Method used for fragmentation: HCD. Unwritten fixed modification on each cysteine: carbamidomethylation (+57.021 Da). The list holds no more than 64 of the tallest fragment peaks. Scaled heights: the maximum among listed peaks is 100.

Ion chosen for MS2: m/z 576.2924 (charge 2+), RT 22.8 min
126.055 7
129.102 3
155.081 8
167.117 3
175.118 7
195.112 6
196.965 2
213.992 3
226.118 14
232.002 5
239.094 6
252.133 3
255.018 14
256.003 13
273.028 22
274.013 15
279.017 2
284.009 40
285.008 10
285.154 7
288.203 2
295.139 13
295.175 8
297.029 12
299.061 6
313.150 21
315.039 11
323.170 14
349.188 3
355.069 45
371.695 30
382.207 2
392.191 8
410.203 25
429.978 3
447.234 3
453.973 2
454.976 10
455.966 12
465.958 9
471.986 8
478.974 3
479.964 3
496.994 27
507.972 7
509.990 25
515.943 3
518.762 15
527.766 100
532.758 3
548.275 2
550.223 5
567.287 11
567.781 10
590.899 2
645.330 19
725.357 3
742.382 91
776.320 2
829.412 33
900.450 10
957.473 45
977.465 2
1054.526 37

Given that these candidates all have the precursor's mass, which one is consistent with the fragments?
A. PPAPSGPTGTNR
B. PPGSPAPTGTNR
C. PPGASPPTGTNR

C, PPGASPPTGTNR. Matches among the b and y ions: 10 for A, 12 for B and 16 for C.

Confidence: 0.99
Peak assignments: 155.081 [int. PG], 167.117 [a2], 175.118 [y1], 195.112 [b2], 226.118 [int. PGA], 252.133 [b3], 295.175 [a4], 313.150 [int. PGAS], 323.170 [b4], 371.695 [y7^2+], 382.207 [a5], 392.191 [b5-H2O], 410.203 [b5], 447.234 [y4], 518.762 [y11-H2O^2+], 527.766 [y11^2+], 548.275 [y5], 567.287 [precursor-H2O^2+], 567.781 [precursor-NH3^2+], 645.330 [y6], 725.357 [y7-NH3], 742.382 [y7], 829.412 [y8], 900.450 [y9], 957.473 [y10], 977.465 [b11], 1054.526 [y11]